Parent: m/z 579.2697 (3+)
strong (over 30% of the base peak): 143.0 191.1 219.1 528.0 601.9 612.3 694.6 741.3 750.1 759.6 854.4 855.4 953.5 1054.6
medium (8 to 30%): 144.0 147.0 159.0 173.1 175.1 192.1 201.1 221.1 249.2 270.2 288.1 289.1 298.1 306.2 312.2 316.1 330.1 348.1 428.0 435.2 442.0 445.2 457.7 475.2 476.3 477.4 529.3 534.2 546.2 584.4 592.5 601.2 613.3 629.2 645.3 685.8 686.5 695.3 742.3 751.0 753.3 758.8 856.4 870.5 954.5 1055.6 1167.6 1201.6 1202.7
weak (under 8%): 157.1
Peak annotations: 175.1 (y1), 312.2 (y2), 475.2 (y3), 612.3 (y4), 741.3 (y5), 854.4 (y6), 428.0 (y6²⁺), 953.5 (y7), 477.4 (y7²⁺), 1054.6 (y8), 528.0 (y8²⁺), 1201.6 (y9), 601.2 (y9²⁺), 694.6 (y10²⁺), 758.8 (y11²⁺), 219.1 (b2), 348.1 (b3), 534.2 (b4), 157.1 (y1-H2O), 592.5 (y9-H2O²⁺), 201.1 (b2-H2O), 330.1 (b3-H2O), 191.1 (a2), 159.0 (immonium W), 613.3 (y4 13C), 742.3 (y5 13C), 855.4 (y6 13C), 954.5 (y7 13C), 1055.6 (y8 13C), 1202.7 (y9 13C)
Peptide call: SMEWFTVIEHYHR via the M+1 peak - likely

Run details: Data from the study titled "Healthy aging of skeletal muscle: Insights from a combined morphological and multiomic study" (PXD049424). The sample was prepared from Homo sapiens. Sample conditions: material: skeletal muscle biopsy; clinical group: healthy (no neuromuscular disorder); extract: whole tissue protein lysate, tryptic digest. Proteins were subjected to digestion with trypsin. Instrument used: Orbitrap Fusion Lumos. Fragmentation used: HCD. MS2 resolution: low (0.5 m/z tolerance).